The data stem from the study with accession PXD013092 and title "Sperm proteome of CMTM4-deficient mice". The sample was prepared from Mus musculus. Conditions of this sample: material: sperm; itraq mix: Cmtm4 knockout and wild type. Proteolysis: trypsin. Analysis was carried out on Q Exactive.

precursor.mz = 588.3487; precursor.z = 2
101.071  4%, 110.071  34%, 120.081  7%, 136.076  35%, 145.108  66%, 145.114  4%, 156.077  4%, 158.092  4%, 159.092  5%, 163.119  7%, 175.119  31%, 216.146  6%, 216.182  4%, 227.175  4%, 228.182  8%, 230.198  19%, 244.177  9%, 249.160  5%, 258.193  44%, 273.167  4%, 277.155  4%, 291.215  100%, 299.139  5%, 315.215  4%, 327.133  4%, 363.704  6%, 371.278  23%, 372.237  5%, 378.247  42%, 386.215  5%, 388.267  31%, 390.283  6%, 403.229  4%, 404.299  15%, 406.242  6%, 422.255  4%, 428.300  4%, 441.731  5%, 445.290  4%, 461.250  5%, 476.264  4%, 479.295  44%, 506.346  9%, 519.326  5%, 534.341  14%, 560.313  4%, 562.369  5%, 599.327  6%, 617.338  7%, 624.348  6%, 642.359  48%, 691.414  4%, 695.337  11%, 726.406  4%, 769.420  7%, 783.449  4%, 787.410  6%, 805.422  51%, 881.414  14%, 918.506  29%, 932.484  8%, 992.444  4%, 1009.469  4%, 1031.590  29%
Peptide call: [+144.1021]-LIYYTSK[+144.1021], probability 0.99
Modified residues: an iTRAQ 4-plex tag on the N-terminus and an iTRAQ 4-plex tag on K7 | Calculated monoisotopic mass: 1174.6841 Da | Precursor mass error: -1.1 ppm | Share of listed intensity explained: 60% | Bond coverage: 6 of 6 | Protein: Maestro heat-like repeat-containing protein family member 2B (Mroh2b, Q7M6Y6) | Residues: 51-57 | Protein's organism: Mus musculus | Precursor neutral mass: 1174.683 Da | Stretches of unproven order: none
Labelled peaks:
136.08,Y immonium
145.11,whole tag
230.20,a1
249.16,int. IY-CO
258.19,b1
277.16,int. IY
291.22,y1
299.14,int. YY-CO
327.13,int. YY
371.28,b2
378.25,y2
479.30,y3
506.35,a3
534.34,b3
624.35,y4-H2O
642.36,y4
787.41,y5-H2O
805.42,y5
918.51,y6